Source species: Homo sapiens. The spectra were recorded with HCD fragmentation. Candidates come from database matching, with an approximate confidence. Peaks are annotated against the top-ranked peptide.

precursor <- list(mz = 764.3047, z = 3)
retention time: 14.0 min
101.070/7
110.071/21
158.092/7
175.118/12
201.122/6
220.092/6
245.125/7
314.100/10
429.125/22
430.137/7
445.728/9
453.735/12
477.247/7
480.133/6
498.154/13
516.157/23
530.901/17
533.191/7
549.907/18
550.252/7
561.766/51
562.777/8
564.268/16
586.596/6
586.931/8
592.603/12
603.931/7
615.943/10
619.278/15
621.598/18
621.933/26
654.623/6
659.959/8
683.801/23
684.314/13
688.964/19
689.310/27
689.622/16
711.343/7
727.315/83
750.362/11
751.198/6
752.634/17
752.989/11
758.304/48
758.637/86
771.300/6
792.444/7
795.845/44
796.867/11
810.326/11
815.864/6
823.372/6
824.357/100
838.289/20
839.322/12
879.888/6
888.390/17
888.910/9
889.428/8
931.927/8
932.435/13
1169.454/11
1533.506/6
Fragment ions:
mz,ion
175.12,y1 +R
477.25,y5
564.27,y6 +S
750.36,y7 +W
453.74,y8^2+ +R
561.77,y10^2+ +SE
619.28,y11^2+ +D
683.80,y12^2+ +E
727.32,y13^2+ +S
795.85,y14^2+ +H
824.36,y15^2+ +G
888.39,y16^2+ +Q
314.10,b3 +[Gln->pyro-Glu]-QDS
429.13,b4 +D
516.16,b5 +S
838.29,b8 +QGH
771.30,b14^2+
158.09,y1-NH3
245.13,y2-NH3
889.43,y8-NH3
879.89,y16-NH3^2+
498.15,b5-H2O
758.30,parent-H2O^3+
758.64,parent-NH3^3+
101.07,imm(Q)
110.07,imm(H)
ID: [Gln->pyro-Glu]-QDSDSQGHSEDSERWSGSASR [almost certain]
Intensity explained: 62%
Measured neutral mass: 2289.892 Da
Order taken from the database: Q1-S3, S12-E13, G17-S20